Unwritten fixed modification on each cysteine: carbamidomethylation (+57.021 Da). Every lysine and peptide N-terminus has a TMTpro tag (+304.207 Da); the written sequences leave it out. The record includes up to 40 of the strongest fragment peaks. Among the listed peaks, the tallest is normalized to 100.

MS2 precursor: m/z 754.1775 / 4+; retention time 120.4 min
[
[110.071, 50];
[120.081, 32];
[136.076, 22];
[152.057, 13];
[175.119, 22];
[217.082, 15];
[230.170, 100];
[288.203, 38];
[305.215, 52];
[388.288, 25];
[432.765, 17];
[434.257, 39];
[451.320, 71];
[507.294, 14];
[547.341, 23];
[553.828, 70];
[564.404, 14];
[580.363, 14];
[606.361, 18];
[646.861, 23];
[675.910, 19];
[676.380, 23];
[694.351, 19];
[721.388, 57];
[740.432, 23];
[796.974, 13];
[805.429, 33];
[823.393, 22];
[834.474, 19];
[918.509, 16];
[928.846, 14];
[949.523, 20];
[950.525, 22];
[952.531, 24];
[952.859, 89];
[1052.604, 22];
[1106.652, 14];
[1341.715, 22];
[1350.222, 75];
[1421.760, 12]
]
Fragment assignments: y_1 451.320; y_6 2+ 553.828; cleaved tag 305.215; b_1 434.257; b_4 805.429; b_3 676.380; b_7 2+ 740.432; b_2 547.341; y_8 2+ 646.861; b_6 2+ 675.910; y_4 2+ 432.765; b_5 918.509; y_6 1106.652; y_2 580.363; b_8 2+ 796.974; y_9 1421.760
Best match: ELEELKEIEADLERQEK (very strong)
Elemental formula: C113[13C]21H224N26[15N]6O44
Calculated mass: 3012.6801 Da
Share of listed intensity explained: 37%
Cleavages seen: 13 of 16
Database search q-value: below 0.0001
Species: Homo sapiens
Precursor neutral mass: 3012.681 Da

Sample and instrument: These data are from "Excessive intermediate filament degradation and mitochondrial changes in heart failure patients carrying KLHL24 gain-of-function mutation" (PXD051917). Organism: Homo sapiens. Proteins were digested with trypsin. The measurements used Orbitrap Exploris 480 as the mass spectrometer and HCD for fragmentation.